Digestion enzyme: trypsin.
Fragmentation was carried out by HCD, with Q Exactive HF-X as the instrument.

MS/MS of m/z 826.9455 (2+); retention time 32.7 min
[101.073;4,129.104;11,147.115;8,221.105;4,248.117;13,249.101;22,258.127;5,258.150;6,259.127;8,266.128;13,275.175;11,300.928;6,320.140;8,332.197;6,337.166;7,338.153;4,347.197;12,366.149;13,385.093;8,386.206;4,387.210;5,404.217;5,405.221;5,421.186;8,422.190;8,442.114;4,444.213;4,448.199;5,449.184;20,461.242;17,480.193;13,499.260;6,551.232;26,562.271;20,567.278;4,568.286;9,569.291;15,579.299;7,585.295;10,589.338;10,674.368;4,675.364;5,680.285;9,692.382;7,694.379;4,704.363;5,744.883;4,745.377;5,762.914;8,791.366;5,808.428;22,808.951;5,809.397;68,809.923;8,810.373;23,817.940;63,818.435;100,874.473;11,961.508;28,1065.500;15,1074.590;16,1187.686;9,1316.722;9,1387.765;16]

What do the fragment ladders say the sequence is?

Precursor m/z = 826.9455, charge = 2+, neutral mass = 1651.876 Da.

y ladder, read from the C-terminal end, beginning with water plus a proton (19.018):
y1 147.115: +128.097 = K
y3 332.197: +185.082 = a gap (could be A + N, or G + Q, in either order)
y4 461.242: +129.045 = E
y5 589.338: +128.096 = K
y6 704.363: +115.025 = D
y8 874.473: +170.110 = a gap (could be A + V, or G + L/I, in either order)
y9 961.508: +87.035 = S
y10 1074.590: +113.082 = L/I
y11 1187.686: +113.096 = L/I
y12 1316.722: +129.036 = E
y13 1387.765: +71.043 = A
Last y -> MH+ (whole peptide): 265.12 = a gap (could be H + Q, in either order)

b ladder, read from the N-terminal end, beginning with a proton (1.007):
b2 266.128: +265.121 = a gap (could be H + Q, in either order)
b3 337.166: +71.038 = A
b5 579.299: +242.133 = a gap (could be E + L/I, or K + N, in either order)
b6 692.382: +113.083 = L/I

Together the steps give (265.121 Da)AELLS(170.110 Da)DKE(185.082 Da)K, with each open stretch written as its mass. Leu and Ile weigh the same, so both are written L.

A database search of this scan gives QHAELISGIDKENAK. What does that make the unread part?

QH weighs 265.117, for the gap of 265.121.
GI weighs 170.106, for the gap of 170.110.
NA weighs 185.080, for the gap of 185.082.
Calculated mass 1651.853 Da; observed 1651.876 Da.

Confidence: 99%
Fragment annotation: 818.435 = p-NH3++, 817.940 = p-H2O++, 961.508 = y9, 249.101 = b2-NH3, 449.184 = b4-NH3, 562.271 = b5-NH3, 461.242 = y4, 1387.765 = y13, 1074.590 = y10, 266.128 = b2, 248.117 = b2-H2O, 874.473 = y8, 129.104 = y1-H2O, 589.338 = y5, 1187.686 = y11, 1316.722 = y12, 762.914 = y14++, 147.115 = y1, 320.140 = b3-NH3, 337.166 = b3, 579.299 = b5, 692.382 = b6, 332.197 = y3, 258.150 = int. KE, 704.363 = y6, 448.199 = b4-H2O, 745.377 = b14-NH3++, 101.073 = a1, 674.368 = b6-H2O, 338.153 = int. HAE, 694.379 = y13++, 444.213 = y4-NH3, 744.883 = b14-H2O++